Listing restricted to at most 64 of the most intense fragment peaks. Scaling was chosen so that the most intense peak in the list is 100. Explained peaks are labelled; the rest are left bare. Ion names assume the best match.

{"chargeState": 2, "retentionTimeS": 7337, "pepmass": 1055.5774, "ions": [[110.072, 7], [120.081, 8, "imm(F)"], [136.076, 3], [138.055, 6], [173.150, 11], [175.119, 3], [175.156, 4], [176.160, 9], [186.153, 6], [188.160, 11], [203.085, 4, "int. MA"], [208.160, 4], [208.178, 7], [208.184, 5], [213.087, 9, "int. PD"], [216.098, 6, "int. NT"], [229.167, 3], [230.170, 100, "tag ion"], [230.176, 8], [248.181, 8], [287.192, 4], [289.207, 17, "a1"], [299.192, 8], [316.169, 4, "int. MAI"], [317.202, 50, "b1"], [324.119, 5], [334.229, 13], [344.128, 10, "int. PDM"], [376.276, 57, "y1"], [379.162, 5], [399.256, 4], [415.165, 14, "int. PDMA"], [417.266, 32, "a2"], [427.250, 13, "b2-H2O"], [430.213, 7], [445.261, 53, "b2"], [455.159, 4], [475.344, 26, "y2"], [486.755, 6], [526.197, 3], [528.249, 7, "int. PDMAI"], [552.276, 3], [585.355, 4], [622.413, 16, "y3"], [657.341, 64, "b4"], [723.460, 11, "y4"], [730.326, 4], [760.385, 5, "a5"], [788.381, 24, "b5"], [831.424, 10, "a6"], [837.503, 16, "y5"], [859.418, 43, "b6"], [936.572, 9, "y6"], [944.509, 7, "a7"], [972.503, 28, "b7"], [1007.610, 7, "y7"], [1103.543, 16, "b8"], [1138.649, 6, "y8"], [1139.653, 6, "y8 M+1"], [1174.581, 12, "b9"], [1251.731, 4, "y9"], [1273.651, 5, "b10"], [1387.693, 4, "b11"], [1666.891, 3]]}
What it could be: {"(tmt)-SQPDMAIMAVNTFVK(tmt)": "near certain"}
Mods: a TMT 6/10/11-plex tag on the N-terminus and a TMT 6/10/11-plex tag on K15
Chemical formula: C88[13C]8H158N20[15N]2O26S2
Mass error: +1.6 ppm
Backbone bonds with an ion: 13 of 14
Residues whose order the peaks leave open: P3-D4

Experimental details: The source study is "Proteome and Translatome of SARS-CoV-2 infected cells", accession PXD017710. Derived from Homo sapiens. Sample conditions: run type: fraction series; material: cells; fraction: 6. Protein digestion was performed with trypsin. Precursors were fragmented using HCD; instrument: Q Exactive HF.